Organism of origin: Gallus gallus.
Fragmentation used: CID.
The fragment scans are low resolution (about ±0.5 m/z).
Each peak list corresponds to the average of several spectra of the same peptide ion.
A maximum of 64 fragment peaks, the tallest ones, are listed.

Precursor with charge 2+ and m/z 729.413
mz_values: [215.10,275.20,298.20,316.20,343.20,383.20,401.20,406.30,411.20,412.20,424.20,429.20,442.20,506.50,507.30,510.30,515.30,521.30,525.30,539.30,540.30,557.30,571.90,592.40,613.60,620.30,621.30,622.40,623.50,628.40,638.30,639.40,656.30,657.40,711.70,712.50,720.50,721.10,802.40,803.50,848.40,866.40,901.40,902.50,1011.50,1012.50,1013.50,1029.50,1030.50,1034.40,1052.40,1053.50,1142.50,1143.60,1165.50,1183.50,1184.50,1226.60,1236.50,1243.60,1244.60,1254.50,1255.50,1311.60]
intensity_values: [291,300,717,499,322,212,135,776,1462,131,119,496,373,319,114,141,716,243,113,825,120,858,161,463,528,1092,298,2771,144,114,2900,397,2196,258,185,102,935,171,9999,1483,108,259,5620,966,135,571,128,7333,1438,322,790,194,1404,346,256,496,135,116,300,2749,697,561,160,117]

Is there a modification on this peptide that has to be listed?
Nope.

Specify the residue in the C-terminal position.
Residue: lysine (K).

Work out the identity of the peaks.
215.10: b2+, 275.20: y3+, 298.20: b3-H2O+, 316.20: b3+, 406.30: y4+, 411.20: b4-H2O+, 412.20: b4-H2O+ isotope, 429.20: b4+, 515.30: y9++, 539.30: b5-H2O+, 557.30: b5+, 592.40: y5+, 622.40: y11++, 638.30: b6-H2O+, 656.30: b6+, 657.40: b6+ isotope, 720.50: precursor-H2O++, 802.40: y7+, 803.50: y7+ isotope, 866.40: b8+, 901.40: y8+, 902.50: y8+ isotope, 1012.50: y9-NH3+, 1013.50: y9-NH3+ isotope, 1029.50: y9+, 1030.50: y9+ isotope, 1034.40: b9-H2O+, 1052.40: b9+, 1053.50: b9+ isotope, 1142.50: y10+, 1143.60: y10+ isotope, 1165.50: b10-H2O+, 1183.50: b10+, 1184.50: b10+ isotope, 1236.50: b11-H2O+, 1243.60: y11+, 1244.60: y11+ isotope, 1254.50: b11+, 1255.50: b11+ isotope, 1311.60: b12+

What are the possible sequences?
TITIQVPLWMAGK, 99%

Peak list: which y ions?
y3, y4, y5, y7, y8, y9, y10 and y11.